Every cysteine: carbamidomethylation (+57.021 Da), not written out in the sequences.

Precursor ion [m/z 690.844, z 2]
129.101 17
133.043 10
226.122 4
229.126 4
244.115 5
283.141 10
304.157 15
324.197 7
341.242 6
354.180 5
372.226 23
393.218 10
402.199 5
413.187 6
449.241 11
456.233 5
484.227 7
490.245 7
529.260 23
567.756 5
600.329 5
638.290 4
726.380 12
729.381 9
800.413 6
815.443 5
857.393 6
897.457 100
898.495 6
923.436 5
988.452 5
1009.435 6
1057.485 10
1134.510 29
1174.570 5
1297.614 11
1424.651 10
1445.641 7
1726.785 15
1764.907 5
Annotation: y3 = 372.226; y5 = 600.329; y6 = 729.381; y7 = 800.413; y8 = 897.457; y8(2+) = 449.241; y9 = 1057.485; y9(2+) = 529.260; b3 = 324.197; b4 = 484.227; y1-18 = 129.101; a4 = 456.233; int(PQ) = 226.122; imm C(cam) = 133.043
Sequences that fit:
* (-17.03)-QLVCPAEDLPQK, almost certain, 99%
Modified residues: cyclisation to pyroglutamate on the N-terminus; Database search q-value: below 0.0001; Observed mass: 1379.673 Da; Order taken from the database: Q1-V3, D8-L9, P10-K12

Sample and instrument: Digest: trypsin.